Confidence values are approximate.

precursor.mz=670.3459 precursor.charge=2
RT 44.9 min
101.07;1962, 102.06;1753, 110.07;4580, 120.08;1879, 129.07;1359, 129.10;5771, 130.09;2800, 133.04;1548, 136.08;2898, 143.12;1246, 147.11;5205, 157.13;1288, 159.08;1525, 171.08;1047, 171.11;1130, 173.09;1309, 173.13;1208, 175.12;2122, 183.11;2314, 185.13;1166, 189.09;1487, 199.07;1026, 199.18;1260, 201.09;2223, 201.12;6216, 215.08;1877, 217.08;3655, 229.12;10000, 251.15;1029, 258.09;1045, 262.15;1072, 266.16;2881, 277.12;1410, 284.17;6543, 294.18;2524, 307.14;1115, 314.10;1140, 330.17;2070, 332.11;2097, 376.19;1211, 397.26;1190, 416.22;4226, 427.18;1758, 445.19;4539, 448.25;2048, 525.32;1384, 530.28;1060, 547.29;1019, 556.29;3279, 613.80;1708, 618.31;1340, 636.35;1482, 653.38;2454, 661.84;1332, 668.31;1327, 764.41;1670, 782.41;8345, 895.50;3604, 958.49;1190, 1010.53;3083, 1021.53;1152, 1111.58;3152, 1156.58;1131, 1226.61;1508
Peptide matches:
#1 LDTDIEQQIHK 0.99
Mods: none; Chemical formula: C57H94N16O21; Monoisotopic mass: 1338.6779 Da; Intensity explained: 69%; Cleavages seen: 10 of 10; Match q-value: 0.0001; From protein: Farnesyl diphosphate synthase (GL50803_006633, A8B433); Residues: 262-272; Organism: Giardia intestinalis; Precursor neutral mass: 1338.677 Da; Residues whose order the peaks leave open: none
Fragment ions: {"y1": 147.11, "y2": 284.17, "y3": 397.26, "y4": 525.32, "y5": 653.38, "y6": 782.41, "y7": 895.50, "y7 2+": 448.25, "y8": 1010.53, "y9": 1111.58, "y9 2+": 556.29, "y10": 1226.61, "y10 2+": 613.80, "b2": 229.12, "b3": 330.17, "b4": 445.19, "y1-H2O": 129.10, "y1-NH3": 130.09, "y2-H2O": 266.16, "y5-NH3": 636.35, "y6-H2O": 764.41, "y9-H2O 2+": 547.29, "b4-H2O": 427.18, "a2": 201.12, "prec-NH3 2+": 661.84, "internal-DT-CO": 189.09, "internal-DT-H2O": 199.07, "internal-DT": 217.08, "internal-IH": 251.15, "internal-DTD-H2O": 314.10, "internal-DTD": 332.11, "Imm-Q": 101.07, "Imm-E": 102.06, "Imm-H": 110.07}

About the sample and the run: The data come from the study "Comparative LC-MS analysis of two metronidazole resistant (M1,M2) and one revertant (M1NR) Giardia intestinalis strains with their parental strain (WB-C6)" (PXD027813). Taxon: Giardia lamblia ATCC 50803. Peptides were generated by digestion with trypsin. How were the spectra acquired? On Q Exactive Plus, using HCD.